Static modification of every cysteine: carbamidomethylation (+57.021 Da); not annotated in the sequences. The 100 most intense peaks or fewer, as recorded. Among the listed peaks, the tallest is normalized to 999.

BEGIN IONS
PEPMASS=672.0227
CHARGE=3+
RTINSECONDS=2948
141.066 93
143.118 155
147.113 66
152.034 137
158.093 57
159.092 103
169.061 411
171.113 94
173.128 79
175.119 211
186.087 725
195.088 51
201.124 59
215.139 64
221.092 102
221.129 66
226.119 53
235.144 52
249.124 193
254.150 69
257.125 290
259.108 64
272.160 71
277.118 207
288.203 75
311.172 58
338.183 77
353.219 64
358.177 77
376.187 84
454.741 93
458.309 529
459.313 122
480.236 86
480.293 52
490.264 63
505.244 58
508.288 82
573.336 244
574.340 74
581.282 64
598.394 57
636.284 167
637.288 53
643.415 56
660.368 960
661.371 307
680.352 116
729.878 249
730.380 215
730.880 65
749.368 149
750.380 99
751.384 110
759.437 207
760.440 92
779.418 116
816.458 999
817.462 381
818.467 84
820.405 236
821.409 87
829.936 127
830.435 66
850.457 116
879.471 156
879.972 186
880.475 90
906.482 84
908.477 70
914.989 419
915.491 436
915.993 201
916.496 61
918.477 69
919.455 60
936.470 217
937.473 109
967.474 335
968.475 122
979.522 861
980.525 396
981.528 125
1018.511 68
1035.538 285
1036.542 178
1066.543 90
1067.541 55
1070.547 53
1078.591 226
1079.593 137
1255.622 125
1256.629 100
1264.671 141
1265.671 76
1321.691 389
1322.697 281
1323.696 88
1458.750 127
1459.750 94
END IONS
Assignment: GQAVTVHGWVYGVSDGLLR
Assignment confidence: 99%
PTMs: none | Molecular formula: C91H140N26O26 | Precursor error: +1.5 ppm | Matched intensity: 78% | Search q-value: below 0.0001 | Source protein: Carbonic anhydrase 2 (can, Q0KFA0) | Protein's organism: Cupriavidus necator | Order not fixed by the main ion series: G1-Q2, G16-L17
Matched peaks: y1 = 175.119 | y2 = 288.203 | y4 = 458.309 | y5 = 573.336 | y6 = 660.368 | y7 = 759.437 | y8 = 816.458 | y9 = 979.522 | y9^2 = 490.264 | y10 = 1078.591 | y11 = 1264.671 | y12 = 1321.691 | y13 = 1458.750 | y13^2 = 729.878 | y14^2 = 779.418 | y15^2 = 829.936 | y16^2 = 879.471 | y17^2 = 914.989 | b2 = 186.087 | b3 = 257.125 | b9 = 936.470 | b10 = 1035.538 | b12 = 1255.622 | y17-NH3^2 = 906.482 | b2-NH3 = 169.061 | b4-H2O = 338.183 | b10-NH3 = 1018.511 | a2 = 158.093 | a9 = 908.477 | internal-AV-CO = 143.118 | internal-AV = 171.113 | internal-VT-CO = 173.128 | internal-HG = 195.088 | internal-VT = 201.124 | internal-YG = 221.092 | internal-AVT-H2O = 254.150 | internal-AVT = 272.160 | internal-VHGW = 480.236 | imm(W) = 159.092 | y4 13C = 459.313 | y5 13C = 574.340 | y6 13C = 661.371 | y13^2 13C = 730.380 | y13^2 13C2 = 730.880 | y7 13C = 760.440 | y8 13C = 817.462 | y8 13C2 = 818.467 | y15^2 13C = 830.435 | y16^2 13C = 879.972 | y16^2 13C2 = 880.475 | y17^2 13C = 915.491 | y17^2 13C2 = 915.993 | y17^2 13C3 = 916.496 | b9 13C = 937.473 | y9 13C = 980.525 | y9 13C2 = 981.528 | b10 13C = 1036.542 | y10 13C = 1079.593 | b12 13C = 1256.629 | y11 13C = 1265.671 | y12 13C = 1322.697 | y12 13C2 = 1323.696 | y13 13C = 1459.750
Likely interfering peptide: EFVFALSDSEAK, 2+, precursor 671.83. Ions: y1 = 147.113 | b2 = 277.118 | b3 = 376.187 | y6 = 636.284 | y7 = 749.368 | y8 = 820.405 | y9 = 967.474 | y10 = 1066.543

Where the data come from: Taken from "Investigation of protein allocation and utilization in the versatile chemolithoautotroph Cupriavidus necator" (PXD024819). Sampled organism(s): Cupriavidus necator H16. Conditions of this sample: strain: H16 (DSM 428); genome: GCA_000009285.2; material: whole cells; setting: chemostat steady state; medium: minimal medium, ammonium limitation (fructose carbon source); dilution rate: 0.25 per hour. Proteins were digested with trypsin. The instrument in this experiment was Q Exactive HF; ions were fragmented by HCD.